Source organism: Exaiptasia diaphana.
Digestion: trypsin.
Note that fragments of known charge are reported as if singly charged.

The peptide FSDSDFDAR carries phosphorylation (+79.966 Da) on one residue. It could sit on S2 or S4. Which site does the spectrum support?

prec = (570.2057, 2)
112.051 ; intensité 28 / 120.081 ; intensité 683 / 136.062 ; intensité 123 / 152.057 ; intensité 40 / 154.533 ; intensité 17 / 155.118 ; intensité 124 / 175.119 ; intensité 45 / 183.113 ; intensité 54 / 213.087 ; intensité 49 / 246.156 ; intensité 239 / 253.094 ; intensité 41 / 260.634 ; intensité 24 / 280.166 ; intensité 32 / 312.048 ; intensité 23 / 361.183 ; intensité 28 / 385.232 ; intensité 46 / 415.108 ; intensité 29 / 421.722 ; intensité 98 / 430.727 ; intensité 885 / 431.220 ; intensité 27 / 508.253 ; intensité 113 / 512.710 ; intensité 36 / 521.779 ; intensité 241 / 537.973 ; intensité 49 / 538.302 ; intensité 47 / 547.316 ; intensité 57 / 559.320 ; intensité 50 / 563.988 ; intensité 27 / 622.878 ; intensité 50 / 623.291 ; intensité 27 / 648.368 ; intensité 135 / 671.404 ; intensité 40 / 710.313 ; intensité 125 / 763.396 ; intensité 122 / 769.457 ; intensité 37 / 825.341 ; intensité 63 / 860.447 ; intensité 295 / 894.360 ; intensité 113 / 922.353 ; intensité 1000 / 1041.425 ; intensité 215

Modification site S2, peptide FS[+79.9663]DSDFDAR. The site that agrees with y6 at 710.313 and y7 at 825.341 is S2 and not S4.

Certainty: 0.99
Explained peaks:
120.081  imm(F)
175.119  y1
246.156  y2
361.183  y3
508.253  y4
710.313  y6
825.341  y7
894.360  y8-H3PO4